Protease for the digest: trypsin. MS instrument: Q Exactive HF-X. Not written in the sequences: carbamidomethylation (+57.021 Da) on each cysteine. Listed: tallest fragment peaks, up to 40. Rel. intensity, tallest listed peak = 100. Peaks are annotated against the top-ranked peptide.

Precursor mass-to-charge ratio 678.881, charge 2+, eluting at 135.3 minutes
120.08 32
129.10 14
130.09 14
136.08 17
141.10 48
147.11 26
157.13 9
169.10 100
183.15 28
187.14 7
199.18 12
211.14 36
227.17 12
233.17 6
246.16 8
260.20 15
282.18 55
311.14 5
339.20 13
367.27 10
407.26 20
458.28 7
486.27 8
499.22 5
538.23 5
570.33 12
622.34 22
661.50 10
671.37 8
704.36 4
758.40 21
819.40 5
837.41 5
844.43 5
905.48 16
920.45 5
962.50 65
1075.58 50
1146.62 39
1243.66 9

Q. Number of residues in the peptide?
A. A total of 12 residues.

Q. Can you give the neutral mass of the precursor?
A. 1355.747 Da, calculated as (m/z − 1.00728) × 2.

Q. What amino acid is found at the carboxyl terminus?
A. Lysine [K].

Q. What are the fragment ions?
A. imm. F (120.08), y1-18 (129.10), y1-17 (130.09), imm. Y (136.08), int. PA-28 (141.10), y1 (147.11), int. PA (169.10), a2 (183.15), b2 (211.14), y2 (260.20), b3 (282.18), int. YF (311.14), int. PALG (339.20), y3 (407.26), int. PALGF (486.27), int. FSTY (499.22), y4 (570.33), y11^2 (622.34), y5 (671.37), y6 (758.40), y7 (905.48), y8 (962.50), y9 (1075.58), y10 (1146.62), y11 (1243.66)

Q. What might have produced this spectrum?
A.
#1 IPALGFSTYFIK (prob. 99%)

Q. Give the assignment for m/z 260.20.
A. The identity of the m/z 260.20 peak is y2: the last 2 residues (IK), charge 1+.

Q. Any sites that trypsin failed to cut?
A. There are none.

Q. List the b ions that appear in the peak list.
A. b2 and b3.